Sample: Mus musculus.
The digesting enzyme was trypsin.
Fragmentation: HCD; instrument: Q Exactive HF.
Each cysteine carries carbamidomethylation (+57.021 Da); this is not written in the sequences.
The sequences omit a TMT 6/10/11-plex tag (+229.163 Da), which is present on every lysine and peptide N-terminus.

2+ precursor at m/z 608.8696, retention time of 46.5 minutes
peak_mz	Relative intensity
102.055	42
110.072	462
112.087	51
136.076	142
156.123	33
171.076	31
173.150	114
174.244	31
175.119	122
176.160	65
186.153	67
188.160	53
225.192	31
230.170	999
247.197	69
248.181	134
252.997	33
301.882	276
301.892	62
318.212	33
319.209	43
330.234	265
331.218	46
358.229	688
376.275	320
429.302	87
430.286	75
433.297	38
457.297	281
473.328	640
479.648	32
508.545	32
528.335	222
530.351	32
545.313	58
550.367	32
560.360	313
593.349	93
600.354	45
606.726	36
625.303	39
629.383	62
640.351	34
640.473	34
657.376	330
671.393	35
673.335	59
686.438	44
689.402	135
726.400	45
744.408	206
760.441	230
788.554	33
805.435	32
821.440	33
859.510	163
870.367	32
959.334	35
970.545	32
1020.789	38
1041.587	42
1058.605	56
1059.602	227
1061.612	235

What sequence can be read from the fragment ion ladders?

The 2+ precursor ion, m/z 608.8696, has neutral mass 1215.725 Da.

y ladder (C-terminus first), start = water + proton (19.018):
y1 376.275: +357.257 = K(+229.16)
y2 473.328: +97.053 = P
y3 560.360: +87.032 = S
y4 689.402: +129.042 = E
y5 760.441: +71.039 = A
y6 859.510: +99.069 = V
Mass difference, last y ion to MH+: 357.22 = Q with the terminal +229.16

b series, reading in from the N-terminus, initial value a proton (1.007):
b1 358.229: +357.222 = Q with the terminal +229.16
b2 457.297: +99.068 = V
b3 528.335: +71.038 = A
b4 657.376: +129.041 = E
b5 744.408: +87.032 = S
The gap from the last b ion to the whole peptide (MH+, less water) is 454.31, which corresponds to maybe K(+229.16) + P; order not shown

Peptide match QVAESPK; calc. mass 1215.723 Da.

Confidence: confident
Matched peaks: 102.055 [imm(E)]; 230.170 [whole tag]; 330.234 [a1+]; 358.229 [b1+]; 376.275 [y1+]; 429.302 [a2+]; 457.297 [b2+]; 473.328 [y2+]; 528.335 [b3+]; 560.360 [y3+]; 600.354 [p-NH3++]; 629.383 [a4+]; 640.351 [b4-NH3+]; 657.376 [b4+]; 671.393 [y4-H2O+]; 689.402 [y4+]; 726.400 [b5-H2O+]; 744.408 [b5+]; 760.441 [y5+]; 859.510 [y6+]